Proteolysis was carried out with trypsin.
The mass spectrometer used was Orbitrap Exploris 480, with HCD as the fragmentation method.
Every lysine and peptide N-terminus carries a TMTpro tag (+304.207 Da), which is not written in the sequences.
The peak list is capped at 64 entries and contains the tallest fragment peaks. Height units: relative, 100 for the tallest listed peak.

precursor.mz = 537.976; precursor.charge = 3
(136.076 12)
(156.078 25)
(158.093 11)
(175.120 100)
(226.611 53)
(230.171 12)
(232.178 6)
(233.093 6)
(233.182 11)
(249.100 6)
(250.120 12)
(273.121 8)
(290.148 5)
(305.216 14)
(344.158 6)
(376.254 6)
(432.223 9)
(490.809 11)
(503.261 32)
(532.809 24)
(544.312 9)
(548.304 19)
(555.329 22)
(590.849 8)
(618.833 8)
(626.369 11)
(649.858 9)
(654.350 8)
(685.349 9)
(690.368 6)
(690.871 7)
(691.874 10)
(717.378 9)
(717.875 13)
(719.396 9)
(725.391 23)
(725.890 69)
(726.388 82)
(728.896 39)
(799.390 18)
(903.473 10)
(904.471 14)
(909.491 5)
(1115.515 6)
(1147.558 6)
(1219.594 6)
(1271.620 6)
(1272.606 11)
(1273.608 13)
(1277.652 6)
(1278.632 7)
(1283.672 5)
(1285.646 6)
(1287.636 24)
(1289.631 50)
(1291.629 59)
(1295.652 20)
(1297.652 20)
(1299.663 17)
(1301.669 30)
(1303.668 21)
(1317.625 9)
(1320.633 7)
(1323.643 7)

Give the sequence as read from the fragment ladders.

Precursor m/z = 537.976, charge = 3+, neutral mass = 1610.906 Da.

Stepping through the y ions from the C-terminus, beginning from water plus a proton (19.018):
y1 175.120: +156.102 = R
y2 290.148: +115.028 = D
y4 432.223: +142.075 = possibly A + A
y5 503.261: +71.038 = A
From: last y ion; to: whole peptide (MH+); difference: 1108.65 = an unassigned stretch

b fragments, read from the N-terminus, starting with one proton (1.007):
b1 376.254: +375.247 = A with the terminal +304.21
b3 548.304: +172.050 = a gap consistent with D + G

Across the two ladders, b 548.304 to the complement of y 503.261: 561.36 = a gap consistent with E + K(+304.21)

Combined: A{172.050}{561.36}A{142.075}DR. These steps give only the mass of each gap.

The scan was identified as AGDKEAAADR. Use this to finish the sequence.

GD weighs 172.048, for the gap of 172.050.
K(+304.21)E weighs 561.345, for the gap of 561.36.
AA weighs 142.074, for the gap of 142.075.
Its calculated mass is 1610.887 Da, and the precursor gives 1610.906.

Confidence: high
Explained peaks: 175.12 [y1] | 503.26 [y5] | 532.81 [y7++] | 555.33 [b5++] | 548.30 [b3] | 305.22 [cleaved tag] | 158.09 [y1-NH3] | 490.81 [b4++] | 626.37 [b7++] | 719.40 [b9++] | 432.22 [y4] | 618.83 [y9++] | 273.12 [y2-NH3] | 590.85 [b6++] | 376.25 [b1] | 344.16 [y3-NH3] | 290.15 [y2]